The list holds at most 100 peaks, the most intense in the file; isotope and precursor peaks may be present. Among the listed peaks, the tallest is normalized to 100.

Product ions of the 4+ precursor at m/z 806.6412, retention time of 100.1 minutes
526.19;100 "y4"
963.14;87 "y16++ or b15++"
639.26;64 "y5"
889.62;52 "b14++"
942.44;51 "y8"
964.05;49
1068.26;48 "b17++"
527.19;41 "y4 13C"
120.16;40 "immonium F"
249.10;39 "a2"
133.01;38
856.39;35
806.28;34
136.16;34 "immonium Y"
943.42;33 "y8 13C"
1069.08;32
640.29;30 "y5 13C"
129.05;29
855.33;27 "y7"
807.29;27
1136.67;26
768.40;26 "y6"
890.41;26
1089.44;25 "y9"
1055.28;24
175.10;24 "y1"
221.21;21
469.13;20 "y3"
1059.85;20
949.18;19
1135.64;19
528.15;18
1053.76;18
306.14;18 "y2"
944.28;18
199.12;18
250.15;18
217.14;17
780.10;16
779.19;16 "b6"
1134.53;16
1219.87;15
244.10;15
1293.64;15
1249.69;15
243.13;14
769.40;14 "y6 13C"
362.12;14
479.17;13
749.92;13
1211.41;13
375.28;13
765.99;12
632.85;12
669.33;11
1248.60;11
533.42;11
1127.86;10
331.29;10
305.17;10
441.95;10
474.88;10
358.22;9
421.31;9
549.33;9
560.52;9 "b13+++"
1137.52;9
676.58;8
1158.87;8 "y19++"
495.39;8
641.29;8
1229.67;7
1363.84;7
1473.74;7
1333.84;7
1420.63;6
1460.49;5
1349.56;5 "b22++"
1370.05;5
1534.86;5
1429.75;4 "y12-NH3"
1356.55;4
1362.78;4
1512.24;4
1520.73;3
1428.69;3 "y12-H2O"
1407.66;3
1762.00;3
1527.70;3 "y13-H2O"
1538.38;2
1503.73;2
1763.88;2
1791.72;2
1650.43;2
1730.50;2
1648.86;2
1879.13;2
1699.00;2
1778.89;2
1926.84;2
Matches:
1. IYKDQMEFMLQNHVFPLFSSELGYMR, 99%
Mods: none; Chemical formula: C148H219N35O40S3; Explained intensity: 47%; Bonds covered: 13 of 25; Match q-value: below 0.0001; Order not fixed by the main ion series: I1-M6, F8-H13, F15-L17

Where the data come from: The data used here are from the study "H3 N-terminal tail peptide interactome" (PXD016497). The sample originates from Xenopus laevis. The sample: material: egg extract; extract: biotinylated H3.3 N-terminal tail peptide pull-down, streptavidin beads. The proteins underwent trypsin digestion. Tandem mass spectra were obtained on Orbitrap Fusion by means of HCD fragmentation. Fragments were measured at unit resolution, so match them within 0.5 m/z.